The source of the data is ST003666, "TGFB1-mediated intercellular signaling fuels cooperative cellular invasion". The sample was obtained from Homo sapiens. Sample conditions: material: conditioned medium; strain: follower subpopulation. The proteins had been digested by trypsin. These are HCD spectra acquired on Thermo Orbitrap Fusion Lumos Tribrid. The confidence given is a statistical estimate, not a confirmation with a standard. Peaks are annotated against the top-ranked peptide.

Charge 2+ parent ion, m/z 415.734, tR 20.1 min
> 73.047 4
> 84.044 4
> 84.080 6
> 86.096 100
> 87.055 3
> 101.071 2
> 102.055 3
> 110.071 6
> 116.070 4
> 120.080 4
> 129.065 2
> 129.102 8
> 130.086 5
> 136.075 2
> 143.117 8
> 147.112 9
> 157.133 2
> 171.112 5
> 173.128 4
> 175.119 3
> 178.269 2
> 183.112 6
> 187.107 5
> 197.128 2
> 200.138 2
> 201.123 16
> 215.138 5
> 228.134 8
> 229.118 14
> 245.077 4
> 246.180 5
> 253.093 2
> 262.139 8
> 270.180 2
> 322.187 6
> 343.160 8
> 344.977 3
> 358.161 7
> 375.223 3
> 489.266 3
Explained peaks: 147.112 y1, 262.139 y2, 375.223 y3, 489.266 y4, 229.118 b2, 129.102 y1-H2O, 130.086 y1-NH3, 201.123 a2, 200.138 internal-LN-CO, 228.134 internal-LN, 343.160 internal-DLN, 84.080 K-NH3 immonium, 86.096 L/I immonium, 87.055 N immonium
Top hit: LDLNLDK
Estimated confidence: 98%
Elemental formula: C36H63N9O13; Theoretical neutral mass: 829.4545 Da; Matched intensity: 65%; Cleavages seen: 5 of 6; Protein: Integral membrane protein 2B (ITM2B, Q9Y287); Peptide ends: one end was not made by the enzyme; Residues the ladder does not order: L1-D2